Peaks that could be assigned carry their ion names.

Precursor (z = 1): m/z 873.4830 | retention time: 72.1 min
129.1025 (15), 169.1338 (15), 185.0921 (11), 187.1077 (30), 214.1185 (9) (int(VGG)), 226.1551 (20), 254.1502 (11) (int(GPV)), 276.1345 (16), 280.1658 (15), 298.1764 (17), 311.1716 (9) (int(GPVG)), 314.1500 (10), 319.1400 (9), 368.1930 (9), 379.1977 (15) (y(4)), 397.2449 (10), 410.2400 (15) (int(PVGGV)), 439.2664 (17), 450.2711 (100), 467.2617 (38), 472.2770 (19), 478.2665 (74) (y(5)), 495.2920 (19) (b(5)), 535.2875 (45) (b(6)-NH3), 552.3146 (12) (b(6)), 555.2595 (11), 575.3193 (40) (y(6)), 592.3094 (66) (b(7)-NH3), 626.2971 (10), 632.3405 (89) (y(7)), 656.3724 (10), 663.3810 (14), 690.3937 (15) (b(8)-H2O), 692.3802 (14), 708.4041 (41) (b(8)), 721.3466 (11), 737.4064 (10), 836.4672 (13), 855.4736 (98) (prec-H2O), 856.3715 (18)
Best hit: QLGPVGGVF
Reliability: secure, 99%
Modified residues: none | Elemental formula: C41H64N10O11 | Calculated mass: 872.4756 Da | Share of listed intensity explained: 55% | Cleavages seen: 6 of 8 | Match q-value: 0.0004 | From protein: Fatty acid synthase (FASN, P49327) | Position in protein: 1961-1969 | Taxon: Homo sapiens | Neutral mass: 872.476 Da | Residues whose order the peaks leave open: Q1-L2, G7-V8

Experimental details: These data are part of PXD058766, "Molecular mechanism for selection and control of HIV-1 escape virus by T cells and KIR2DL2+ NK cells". Species in the dataset: Homo sapiens and Human immunodeficiency virus 1. No protease step here; the peptides were measured undigested. Run on Q Exactive HF.